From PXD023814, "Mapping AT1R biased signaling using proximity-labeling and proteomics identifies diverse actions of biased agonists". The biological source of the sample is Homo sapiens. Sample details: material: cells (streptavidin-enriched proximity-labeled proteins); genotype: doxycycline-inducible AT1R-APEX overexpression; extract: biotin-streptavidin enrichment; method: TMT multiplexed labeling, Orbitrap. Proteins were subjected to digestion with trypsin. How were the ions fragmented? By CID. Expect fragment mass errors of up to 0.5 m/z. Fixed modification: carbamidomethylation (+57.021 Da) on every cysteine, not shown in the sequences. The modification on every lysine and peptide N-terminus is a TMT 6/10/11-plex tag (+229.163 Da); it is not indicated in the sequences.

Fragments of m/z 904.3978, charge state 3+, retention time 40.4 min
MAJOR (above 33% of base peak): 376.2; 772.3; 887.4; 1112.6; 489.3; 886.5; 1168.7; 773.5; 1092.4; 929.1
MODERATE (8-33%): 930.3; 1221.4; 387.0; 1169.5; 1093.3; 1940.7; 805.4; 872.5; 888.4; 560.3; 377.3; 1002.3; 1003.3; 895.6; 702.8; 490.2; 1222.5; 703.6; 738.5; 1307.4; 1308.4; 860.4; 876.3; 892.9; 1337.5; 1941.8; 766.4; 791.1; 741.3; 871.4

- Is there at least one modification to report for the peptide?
  Negative.

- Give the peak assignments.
  376.2 y1
377.3 y1 13C
387.0 y5 2+
489.3 y2
490.2 y2 13C
560.3 y3
766.4 b4
772.3 y5
773.5 y5 13C
791.1 b10 2+
887.4 y6
888.4 y6 13C
929.1 b5
930.3 b5 13C
1002.3 y7
1092.4 b6
1093.3 b6 13C
1168.7 b17 2+
1221.4 b7
1222.5 b7 13C

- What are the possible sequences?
  YEEDYYEDDEEDDPDALK (0.99)